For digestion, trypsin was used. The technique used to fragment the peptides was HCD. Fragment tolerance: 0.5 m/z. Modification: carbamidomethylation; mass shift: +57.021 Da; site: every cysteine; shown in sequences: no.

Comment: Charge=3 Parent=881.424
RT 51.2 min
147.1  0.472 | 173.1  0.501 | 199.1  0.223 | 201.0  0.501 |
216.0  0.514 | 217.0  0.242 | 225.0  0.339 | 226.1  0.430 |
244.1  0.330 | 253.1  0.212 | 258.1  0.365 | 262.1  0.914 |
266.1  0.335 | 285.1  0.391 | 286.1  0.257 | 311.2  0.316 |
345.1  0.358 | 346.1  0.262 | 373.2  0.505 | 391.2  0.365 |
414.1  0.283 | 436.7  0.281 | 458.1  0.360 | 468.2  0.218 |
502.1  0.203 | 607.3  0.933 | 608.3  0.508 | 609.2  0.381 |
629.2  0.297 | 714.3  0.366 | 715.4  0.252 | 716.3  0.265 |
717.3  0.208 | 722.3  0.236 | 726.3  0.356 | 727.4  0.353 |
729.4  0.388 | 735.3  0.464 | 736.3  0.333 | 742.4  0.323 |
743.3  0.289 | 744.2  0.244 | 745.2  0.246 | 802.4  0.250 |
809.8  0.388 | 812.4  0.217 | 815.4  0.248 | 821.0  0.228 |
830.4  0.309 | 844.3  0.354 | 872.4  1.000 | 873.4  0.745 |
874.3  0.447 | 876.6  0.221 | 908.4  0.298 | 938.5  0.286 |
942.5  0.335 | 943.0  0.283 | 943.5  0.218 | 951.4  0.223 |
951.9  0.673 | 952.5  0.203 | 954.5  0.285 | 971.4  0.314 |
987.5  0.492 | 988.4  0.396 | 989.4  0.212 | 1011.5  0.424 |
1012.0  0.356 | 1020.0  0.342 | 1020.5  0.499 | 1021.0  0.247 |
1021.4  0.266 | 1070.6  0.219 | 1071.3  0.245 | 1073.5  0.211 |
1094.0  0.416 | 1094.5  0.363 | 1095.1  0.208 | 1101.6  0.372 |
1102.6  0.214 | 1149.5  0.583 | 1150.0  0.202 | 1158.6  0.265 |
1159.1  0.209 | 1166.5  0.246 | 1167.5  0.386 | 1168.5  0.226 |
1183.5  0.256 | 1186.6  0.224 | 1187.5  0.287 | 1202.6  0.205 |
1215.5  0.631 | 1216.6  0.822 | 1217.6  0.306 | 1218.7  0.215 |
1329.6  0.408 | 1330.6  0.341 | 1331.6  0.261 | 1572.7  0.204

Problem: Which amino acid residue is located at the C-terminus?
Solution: Lysine, written K.

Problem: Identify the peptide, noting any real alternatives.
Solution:
1) LSQEFHSLEDKLDLDHKSEEDK 99%

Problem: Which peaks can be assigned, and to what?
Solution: {"y7": 872.4, "y5": 607.3, "y2": 262.1, "y10": 1215.5, "b2": 201.0, "a2": 173.1, "y8": 987.5, "y1": 147.1, "y6": 735.3, "y8 isotope": 988.4, "y12 2+ or y18 3+": 729.4, "b12 2+": 714.3, "y3": 391.2, "b4": 458.1, "y17 2+": 1020.0, "b8": 942.5, "b6": 742.4, "b3-H2O": 311.2, "b16 2+": 954.5, "y7 2+": 436.7, "a10": 1158.6, "b9": 1071.3, "b10": 1186.6, "y16 2+": 951.4, "y4-H2O": 502.1}

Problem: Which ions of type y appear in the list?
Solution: y1, y2, y3, y5, y6, y7, y8, y10, y16 and y17.